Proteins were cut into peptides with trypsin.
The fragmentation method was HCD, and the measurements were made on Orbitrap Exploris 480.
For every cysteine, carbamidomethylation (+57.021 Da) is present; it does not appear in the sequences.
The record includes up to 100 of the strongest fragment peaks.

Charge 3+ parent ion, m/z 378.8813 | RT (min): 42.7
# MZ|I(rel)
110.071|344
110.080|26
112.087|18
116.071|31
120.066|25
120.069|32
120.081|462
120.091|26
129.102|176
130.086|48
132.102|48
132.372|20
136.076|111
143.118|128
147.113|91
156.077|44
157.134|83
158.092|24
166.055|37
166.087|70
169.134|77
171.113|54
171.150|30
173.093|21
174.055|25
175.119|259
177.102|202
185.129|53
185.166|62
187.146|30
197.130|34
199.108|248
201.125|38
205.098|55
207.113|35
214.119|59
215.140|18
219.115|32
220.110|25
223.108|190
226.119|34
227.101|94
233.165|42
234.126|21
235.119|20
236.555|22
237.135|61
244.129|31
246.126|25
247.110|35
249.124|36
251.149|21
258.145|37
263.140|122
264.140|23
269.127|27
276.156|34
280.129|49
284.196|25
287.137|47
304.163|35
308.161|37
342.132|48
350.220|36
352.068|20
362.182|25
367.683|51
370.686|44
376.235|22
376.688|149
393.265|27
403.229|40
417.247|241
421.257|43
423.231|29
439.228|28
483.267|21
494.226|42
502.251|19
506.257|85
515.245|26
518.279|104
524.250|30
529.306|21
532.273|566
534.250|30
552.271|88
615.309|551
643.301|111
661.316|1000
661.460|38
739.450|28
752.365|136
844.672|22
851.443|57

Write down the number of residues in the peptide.
Peptide length = 10 residues.

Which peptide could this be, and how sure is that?
  VALVHPDLDR - firm

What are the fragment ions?
y1 +R 175.12, y3 +LD 403.23, y5 +PD 615.31, y5^2 308.16, y6 +H 752.37, y6^2 376.69, y7 +V 851.44, y9^2 +AL 518.28, b2 +VA 171.11, b3 +L 284.20, y1-NH3 158.09, y6-H2O^2 367.68, a2 143.12, LVH internal 350.22, ALVH internal 421.26, immonium H 110.07, immonium R-NH3 112.09

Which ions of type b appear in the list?
b2 and b3.